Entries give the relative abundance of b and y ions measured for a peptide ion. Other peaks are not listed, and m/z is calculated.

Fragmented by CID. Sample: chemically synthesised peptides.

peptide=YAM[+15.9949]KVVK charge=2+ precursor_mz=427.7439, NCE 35
708.3749/1.00 = b6
620.3800/0.82 = y5
235.1077/0.53 = b2
147.1128/0.47 = y1
691.4171/0.44 = y6
609.3065/0.42 = b5
346.2122/0.33 = y6^2+
246.1812/0.27 = y2
473.3446/0.26 = y4
310.6936/0.24 = y5^2+
382.1431/0.24 = b3
345.2496/0.18 = y3
510.2381/0.18 = b4
354.6911/0.08 = b6^2+
237.1759/0.03 = y4^2+
305.1569/0.03 = b5^2+
255.6227/0.02 = b4^2+

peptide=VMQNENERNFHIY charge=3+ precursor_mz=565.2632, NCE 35
732.3367/1.00 = y11^2+
797.8570/0.24 = y12^2+
668.3074/0.20 = y10^2+
756.8542/0.12 = b12^2+
546.7647/0.07 = y8^2+
231.1162/0.05 = b2
700.3122/0.05 = b11^2+
611.2860/0.03 = y9^2+
501.2271/0.02 = b8^2+
693.3355/0.02 = y5
182.0812/0.01 = y1
359.1747/0.01 = b3
425.2219/0.01 = y6^2+

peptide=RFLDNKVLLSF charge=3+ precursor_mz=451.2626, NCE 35
593.8508/1.00 = b10^2+
550.3348/0.37 = b9^2+
493.7927/0.30 = b8^2+
166.0863/0.14 = y1
253.1183/0.14 = y2
366.2024/0.11 = y3
437.2507/0.09 = b7^2+
532.2878/0.06 = b4
387.7165/0.04 = b6^2+
479.2864/0.03 = y4
578.3548/0.03 = y5
417.2609/0.02 = b3
646.3307/0.02 = b5

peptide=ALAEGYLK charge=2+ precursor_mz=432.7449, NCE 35
680.3614/1.00 = y6
185.1284/0.26 = b2
609.3243/0.11 = y5
480.2816/0.07 = y4
256.1656/0.04 = b3
397.2263/0.04 = y7^2+
423.2602/0.04 = y3
340.6843/0.03 = y6^2+
385.2082/0.03 = b4
718.3770/0.03 = b7
793.4454/0.01 = y7

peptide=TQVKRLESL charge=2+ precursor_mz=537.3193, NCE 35
844.5251/1.00 = y7
745.4567/0.58 = y6
230.1135/0.57 = b2
428.2560/0.50 = b7^2+
617.3617/0.31 = y5
422.7662/0.27 = y7^2+
471.7720/0.26 = b8^2+
855.5047/0.15 = b7
329.1819/0.14 = b3
613.3780/0.10 = b5
219.1339/0.09 = y2
486.7955/0.09 = y8^2+
726.4621/0.09 = b6
363.7347/0.03 = b6^2+
457.2769/0.03 = b4
461.2606/0.02 = y4
348.1765/0.01 = y3

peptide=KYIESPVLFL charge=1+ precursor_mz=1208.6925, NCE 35
1077.5979/1.00 = b9
930.5295/0.60 = b8
817.4454/0.22 = b7
588.3755/0.12 = y5
621.3243/0.12 = b5
675.4076/0.08 = y6
534.2922/0.03 = b4
405.2496/0.02 = b3
718.3770/0.02 = b6
804.4502/0.02 = y7
1080.5975/0.02 = y9
917.5342/0.01 = y8

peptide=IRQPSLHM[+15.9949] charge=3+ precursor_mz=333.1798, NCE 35
300.6441/1.00 = y5^2+
416.1962/0.84 = y3
291.6715/0.74 = b5^2+
398.2510/0.58 = b3
442.7240/0.53 = y7^2+
416.7430/0.42 = b7^2+
270.1924/0.26 = b2
503.2282/0.21 = y4
166.0532/0.16 = y1
199.6292/0.16 = b3^2+
248.1555/0.11 = b4^2+
303.1122/0.11 = y2
600.2810/0.11 = y5

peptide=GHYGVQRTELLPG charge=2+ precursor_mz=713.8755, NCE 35
627.8331/1.00 = b11^2+
1254.6589/0.23 = b11
571.2911/0.09 = b10^2+
676.3595/0.04 = b12^2+
1141.5748/0.04 = b10
514.2408/0.02 = b5
1069.6000/0.02 = y10
1232.6633/0.02 = y11
286.1761/0.01 = y3
685.3647/0.01 = y12^2+
913.5101/0.01 = y8

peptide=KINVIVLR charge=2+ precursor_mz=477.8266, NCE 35
713.4669/1.00 = y6
826.5509/0.59 = y7
500.3555/0.34 = y4
599.4239/0.18 = y5
387.2714/0.12 = y3
455.2976/0.08 = b4
242.1863/0.06 = b2
780.5342/0.05 = b7
175.1190/0.04 = y1
568.3817/0.04 = b5
288.2030/0.03 = y2
667.4501/0.03 = b6
228.1525/0.02 = b4^2+
356.2292/0.02 = b3